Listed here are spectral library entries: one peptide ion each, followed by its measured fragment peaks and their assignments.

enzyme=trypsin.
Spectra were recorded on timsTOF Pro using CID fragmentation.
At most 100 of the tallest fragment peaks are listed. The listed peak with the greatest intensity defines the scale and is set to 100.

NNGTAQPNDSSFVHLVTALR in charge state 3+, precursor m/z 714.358
172.454 2
251.069 3
286.111 2 b3
340.160 2 int(QPN)
359.162 3 a4
369.147 2 b4-H2O
370.129 2 b4-NH3
387.157 9 b4
395.162 2
405.251 3 y7(2+)
411.191 3
413.176 3
430.173 2
440.190 3 b5-H2O
454.783 3 y8(2+)
458.195 2 b5
460.281 6 y4
476.078 2
480.171 6
482.201 2
505.759 1
511.676 2
520.251 2
525.207 2
547.200 3
550.685 3
552.205 2
554.243 2
558.298 4
559.354 2 y5
560.358 3
562.289 2
563.256 3
568.246 4 b6-H2O
569.227 7 b6-NH3
580.634 4
586.257 3 b6
615.853 3
619.662 3
620.376 2
631.232 2
645.231 2
648.344 3
650.277 2
658.310 1
666.348 3
672.435 6 y6
673.365 5
673.385 2
676.675 3
676.695 3
697.352 3
699.353 5
699.686 8
702.705 4
710.211 1
716.034 5
717.807 2
727.822 3
729.879 4 y13(2+)
730.381 4 y13(2+) iso1
735.317 4 b14(2+)
735.372 2
769.406 3 y14-H2O(2+)
781.367 2
783.349 2 b15-NH3(2+)
785.425 2
802.039 2
834.933 6
841.921 3
842.935 11
843.447 5
869.951 4
877.980 3
878.464 1
878.959 8
879.007 3
885.389 1
921.474 2
925.402 2
928.489 6 y17(2+)
928.982 10
948.982 1
956.994 7 y18(2+)
959.502 2
964.542 2
967.908 3
969.479 1
975.490 2
997.492 4
1011.568 2
1014.012 3 y19(2+)
1019.479 3
1020.004 5
1056.853 1
1555.816 100 y14
1665.850 20 y15-H2O
2106.032 9
2123.036 57
2141.064 37 prec
Estimated probability: 0.99